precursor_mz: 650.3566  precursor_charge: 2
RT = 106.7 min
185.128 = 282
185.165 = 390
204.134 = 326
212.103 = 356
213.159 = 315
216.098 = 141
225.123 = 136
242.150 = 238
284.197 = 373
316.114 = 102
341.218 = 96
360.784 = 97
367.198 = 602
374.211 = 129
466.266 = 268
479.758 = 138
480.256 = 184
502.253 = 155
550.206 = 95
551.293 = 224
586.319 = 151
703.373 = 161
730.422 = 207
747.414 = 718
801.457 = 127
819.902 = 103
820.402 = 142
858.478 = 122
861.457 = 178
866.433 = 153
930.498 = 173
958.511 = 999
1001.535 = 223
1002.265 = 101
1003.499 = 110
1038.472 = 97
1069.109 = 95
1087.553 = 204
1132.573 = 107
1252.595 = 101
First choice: VLEPNPVAASFR
Confidence: 99%
Mods: none | Chemical formula: C59H94N16O17 | Calculated monoisotopic mass: 1298.6983 Da | Share of listed intensity explained: 39% | Backbone bonds with an ion: 6 of 11 | Taxon: Chlorobaculum tepidum | Neutral mass: 1298.699 Da
Labelled peaks: 185.165 -> a(2), 213.159 -> b(2), 374.211 -> y(7)^2, 479.758 -> y(9)^2, 480.256 -> y(4), 551.293 -> y(5), 747.414 -> y(7), 861.457 -> y(8), 958.511 -> y(9), 1087.553 -> y(10)
Probably co-isolated: LQIDEAM(ox)MAEAEALKNR/3 at m/z 650.32, with 242.150 -> b(2), 730.422 -> y(6), 801.457 -> y(7), 930.498 -> y(8), 1001.535 -> y(9), 1132.573 -> y(10)

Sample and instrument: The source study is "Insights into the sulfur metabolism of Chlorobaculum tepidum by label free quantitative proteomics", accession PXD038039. Material from Chlorobaculum tepidum TLS was analysed. Lysis in S-TRAP buffer, TCEP/IAA, S-TRAP digestion, C18 desalting; nanoLC (C18, 45 min gradient for globules, 180 min for cells) on Orbitrap Fusion Lumos, DDA, HCD. Sample conditions: material: whole cell lysate; time: 40 hours post incubation. Protein cleavage by trypsin. Which fragmentation method? HCD.